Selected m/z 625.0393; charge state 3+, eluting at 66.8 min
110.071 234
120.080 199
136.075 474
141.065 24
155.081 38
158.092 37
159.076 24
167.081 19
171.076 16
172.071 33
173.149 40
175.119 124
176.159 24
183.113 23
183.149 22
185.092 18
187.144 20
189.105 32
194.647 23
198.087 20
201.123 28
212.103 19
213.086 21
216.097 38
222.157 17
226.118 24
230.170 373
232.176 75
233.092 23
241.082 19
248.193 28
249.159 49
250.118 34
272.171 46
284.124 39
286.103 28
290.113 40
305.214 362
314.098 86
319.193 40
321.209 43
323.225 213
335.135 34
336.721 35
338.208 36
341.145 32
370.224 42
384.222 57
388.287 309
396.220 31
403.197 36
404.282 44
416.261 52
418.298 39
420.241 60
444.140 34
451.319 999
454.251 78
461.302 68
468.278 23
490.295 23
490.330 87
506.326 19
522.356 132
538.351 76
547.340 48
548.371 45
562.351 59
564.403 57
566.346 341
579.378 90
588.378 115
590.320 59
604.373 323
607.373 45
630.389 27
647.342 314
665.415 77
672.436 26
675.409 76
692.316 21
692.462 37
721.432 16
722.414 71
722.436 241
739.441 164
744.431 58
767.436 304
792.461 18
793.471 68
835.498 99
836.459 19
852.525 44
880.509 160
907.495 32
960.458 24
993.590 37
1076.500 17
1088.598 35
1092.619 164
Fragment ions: {"y1 +K[+304.2071]": 451.319, "y2 +D": 566.346, "y3 +V": 665.415, "y4 +G": 722.436, "y5 +A": 793.471, "b2 +K[+304.2071]G": 490.330, "b3 +N": 604.373, "b4 +Y": 767.436, "b4 2+": 384.222, "a4": 739.441, "internal SAG-H2O": 198.087, "internal SAG": 216.097, "internal GNY": 335.135, "immonium Y": 136.075, "whole tag": 305.214}
Sequence: K[+304.2071]GNYILSAGVDK[+304.2071]
Chance of being right: 95%
Modifications: a TMTpro tag on K1 and a TMTpro tag on K12
Formula: C72[13C]14H143N17[15N]4O24
Theoretical neutral mass: 1872.0966 Da
Precursor mass error: -0.3 ppm
Explained intensity: 41%
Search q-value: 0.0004
From protein: F-box-like/WD repeat-containing protein TBL1X (Tbl1x, Q9QXE7)
Order not fixed by the main ion series: K1-G2, I5-S7

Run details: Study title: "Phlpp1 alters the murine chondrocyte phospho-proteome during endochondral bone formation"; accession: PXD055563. Organism(s): Mus musculus. Sample details: material: chondrocytes; extract: total protein (unenriched); fraction: 10. Protein digestion was performed with trypsin. Data were collected on Orbitrap Fusion Lumos.